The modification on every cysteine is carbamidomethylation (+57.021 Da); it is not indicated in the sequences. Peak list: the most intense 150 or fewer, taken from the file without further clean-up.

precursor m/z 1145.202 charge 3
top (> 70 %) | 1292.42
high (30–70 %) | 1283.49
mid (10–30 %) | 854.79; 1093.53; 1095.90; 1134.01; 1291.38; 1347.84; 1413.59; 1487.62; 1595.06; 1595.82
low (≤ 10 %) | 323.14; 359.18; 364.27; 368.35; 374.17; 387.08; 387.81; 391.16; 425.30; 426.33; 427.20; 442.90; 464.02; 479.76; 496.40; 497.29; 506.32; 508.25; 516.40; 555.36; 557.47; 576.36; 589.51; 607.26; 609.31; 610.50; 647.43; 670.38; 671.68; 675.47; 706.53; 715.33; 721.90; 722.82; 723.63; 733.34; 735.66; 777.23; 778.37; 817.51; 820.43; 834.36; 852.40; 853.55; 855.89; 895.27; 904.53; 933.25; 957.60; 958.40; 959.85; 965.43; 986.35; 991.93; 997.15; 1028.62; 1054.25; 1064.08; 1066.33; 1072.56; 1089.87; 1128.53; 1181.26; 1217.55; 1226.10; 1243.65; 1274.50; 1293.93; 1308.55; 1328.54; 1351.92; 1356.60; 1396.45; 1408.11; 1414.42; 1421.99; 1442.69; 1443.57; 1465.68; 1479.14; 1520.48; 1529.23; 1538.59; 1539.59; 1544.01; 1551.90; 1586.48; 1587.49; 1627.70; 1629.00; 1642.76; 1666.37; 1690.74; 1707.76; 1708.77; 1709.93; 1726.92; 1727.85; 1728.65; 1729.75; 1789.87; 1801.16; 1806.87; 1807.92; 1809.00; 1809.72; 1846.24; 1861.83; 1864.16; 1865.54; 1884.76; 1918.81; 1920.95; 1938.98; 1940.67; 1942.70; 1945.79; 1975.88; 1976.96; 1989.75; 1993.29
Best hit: LK[Label:2H(4)]SEFNEPGEDFTEVHQNWNAHSSASEHAK[Label:2H(4)], 90%
Modifications: a SILAC label on K2 and a SILAC label on K30; Chemical formula: C148H205[2H]8N43O52; Intensity explained: 24%; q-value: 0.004; Protein: H/ACA ribonucleoprotein complex non-core subunit NAF1 (NAF1, Q96HR8); Residues: 337-366; Neutral mass: 3432.584 Da
Marked peaks:
y8: 820.43
b7-H2O: 834.36
b7: 852.40
b7 isotope: 853.55
y15^2+ or b15-H2O^2+: 854.79
y9: 957.60
y10: 1028.62
y23-NH3^2+: 1283.49
y23^2+: 1291.38
y12: 1328.54
y25^2+: 1413.59
y13: 1442.69
y13 isotope: 1443.57
b27-H2O^2+: 1529.23
y28^2+: 1595.06
b14: 1627.70
y15: 1707.76
b15-H2O: 1708.77
b15-H2O isotope: 1709.93

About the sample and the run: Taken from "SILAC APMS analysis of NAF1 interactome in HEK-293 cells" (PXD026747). The analysed material came from Homo sapiens. Affinity purification of GFP-tagged H/ACA RNP proteins (NAF1, NHP2, GAR1) from inducible HEK293 cells with SILAC labelling against control cells without the tagged protein. The aim is to map the interactome and the assembly intermediates of box H/ACA RNPs. The sample: strain: Flp-In T-REx 293; material: cells; time: 3 h induction. Protease: trypsin. What were the spectra measured on? LTQ Orbitrap Elite. Fragment m/z values are accurate only to about 0.5.